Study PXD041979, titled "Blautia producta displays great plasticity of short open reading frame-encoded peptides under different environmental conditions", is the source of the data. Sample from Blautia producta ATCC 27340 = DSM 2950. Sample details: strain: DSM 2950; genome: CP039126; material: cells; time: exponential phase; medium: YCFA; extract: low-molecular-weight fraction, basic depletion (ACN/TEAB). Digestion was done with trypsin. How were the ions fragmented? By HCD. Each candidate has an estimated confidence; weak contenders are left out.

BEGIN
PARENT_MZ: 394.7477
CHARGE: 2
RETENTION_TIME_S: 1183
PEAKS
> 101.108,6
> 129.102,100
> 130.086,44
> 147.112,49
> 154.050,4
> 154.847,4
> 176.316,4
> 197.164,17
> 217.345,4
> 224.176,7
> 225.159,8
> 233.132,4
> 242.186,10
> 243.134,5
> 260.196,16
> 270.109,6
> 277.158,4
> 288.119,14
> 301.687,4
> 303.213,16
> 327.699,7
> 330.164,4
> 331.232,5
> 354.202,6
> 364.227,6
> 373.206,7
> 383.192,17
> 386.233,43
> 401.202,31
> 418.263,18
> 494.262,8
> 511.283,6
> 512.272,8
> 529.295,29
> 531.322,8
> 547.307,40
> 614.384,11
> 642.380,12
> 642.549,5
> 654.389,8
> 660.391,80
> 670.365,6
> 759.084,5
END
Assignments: 101.11 -> a(1), 129.10 -> y(1)-H2O, 130.09 -> y(1)-NH3, 147.11 -> y(1), 224.18 -> b(2)-H2O, 225.16 -> b(2)-NH3, 242.19 -> b(2), 243.13 -> internal LE, 260.20 -> y(2), 270.11 -> internal ETG-H2O, 288.12 -> internal ETG, 354.20 -> b(3)-NH3, 386.23 -> precursor-NH3^2, 401.20 -> internal LETG, 418.26 -> y(4), 511.28 -> b(5)-H2O, 512.27 -> b(5)-NH3, 529.30 -> b(5), 547.31 -> y(5), 614.38 -> a(6), 642.38 -> b(6), 660.39 -> y(6)
Candidate sequences:
- KLETGLK	weak, 50%
- KIETGLK	weak, 50%
Leucine and isoleucine cannot be told apart here.